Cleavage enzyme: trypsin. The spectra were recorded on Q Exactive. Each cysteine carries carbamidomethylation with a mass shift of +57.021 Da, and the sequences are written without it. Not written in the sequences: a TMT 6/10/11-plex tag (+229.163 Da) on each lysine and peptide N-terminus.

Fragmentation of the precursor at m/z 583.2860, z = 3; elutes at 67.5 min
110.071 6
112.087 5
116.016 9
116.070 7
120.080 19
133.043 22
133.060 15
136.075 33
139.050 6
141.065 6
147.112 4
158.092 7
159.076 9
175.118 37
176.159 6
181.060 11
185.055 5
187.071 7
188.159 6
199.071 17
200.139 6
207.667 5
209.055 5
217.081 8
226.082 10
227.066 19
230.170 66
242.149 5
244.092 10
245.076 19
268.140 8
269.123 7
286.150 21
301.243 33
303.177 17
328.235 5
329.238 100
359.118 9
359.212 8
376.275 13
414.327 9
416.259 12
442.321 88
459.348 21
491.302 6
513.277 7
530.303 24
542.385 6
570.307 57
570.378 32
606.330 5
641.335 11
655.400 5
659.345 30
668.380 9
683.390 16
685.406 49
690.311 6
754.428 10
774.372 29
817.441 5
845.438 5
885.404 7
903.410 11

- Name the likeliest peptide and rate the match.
  VIQDCEDENIQR
Chance of being right: 0.99

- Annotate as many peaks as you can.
  175.118,y1
303.177,y2
416.259,y3
530.303,y4
659.345,y5
774.372,y6
903.410,y7
329.238,b1
442.321,b2
570.378,b3
685.406,b4
845.438,b5
158.092,y1-NH3
286.150,y2-NH3
513.277,y4-NH3
641.335,y5-H2O
885.404,y7-H2O
668.380,b4-NH3
301.243,a1
414.327,a2
542.385,a3
817.441,a5
217.081,int(ED-CO)
227.066,int(ED-H2O)
242.149,int(IQ)
244.092,int(QD)
245.076,int(ED)
359.118,int(DEN)
112.087,immonium R-NH3
133.043,immonium C(cam)
230.170,intact tag